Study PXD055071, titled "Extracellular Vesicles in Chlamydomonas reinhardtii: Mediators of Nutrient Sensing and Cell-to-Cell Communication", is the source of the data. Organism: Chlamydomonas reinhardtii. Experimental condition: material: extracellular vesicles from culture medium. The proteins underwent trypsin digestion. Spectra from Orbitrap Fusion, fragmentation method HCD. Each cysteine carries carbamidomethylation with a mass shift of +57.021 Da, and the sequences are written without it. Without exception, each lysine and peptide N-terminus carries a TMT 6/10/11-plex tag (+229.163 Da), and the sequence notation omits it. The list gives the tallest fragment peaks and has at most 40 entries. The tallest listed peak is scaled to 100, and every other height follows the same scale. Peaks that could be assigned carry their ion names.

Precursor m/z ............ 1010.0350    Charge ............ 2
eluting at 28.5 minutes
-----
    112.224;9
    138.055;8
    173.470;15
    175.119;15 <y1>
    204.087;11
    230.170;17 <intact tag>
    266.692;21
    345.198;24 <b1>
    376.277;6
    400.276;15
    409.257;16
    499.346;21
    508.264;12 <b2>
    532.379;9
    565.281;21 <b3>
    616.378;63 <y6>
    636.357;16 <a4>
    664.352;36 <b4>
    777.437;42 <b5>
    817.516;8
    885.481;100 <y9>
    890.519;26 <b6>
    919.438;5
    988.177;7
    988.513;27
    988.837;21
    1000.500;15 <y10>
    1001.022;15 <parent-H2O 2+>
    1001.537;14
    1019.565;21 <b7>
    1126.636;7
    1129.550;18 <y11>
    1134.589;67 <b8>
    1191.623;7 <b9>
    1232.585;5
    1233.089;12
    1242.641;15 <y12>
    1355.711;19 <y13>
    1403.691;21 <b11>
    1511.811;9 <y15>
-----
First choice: DYGVLIEDGPDAGVTLR [0.99]
Molecular formula: C86[13C]4H144N21[15N]O30 | Precursor error: +1.5 ppm | Matched intensity: 71% | Source protein: Peroxiredoxin (CHLRE_02g114600v5, A8I2V3) | Location: 111-127 | Species: Chlamydomonas reinhardtii | Observed mass: 2018.055 Da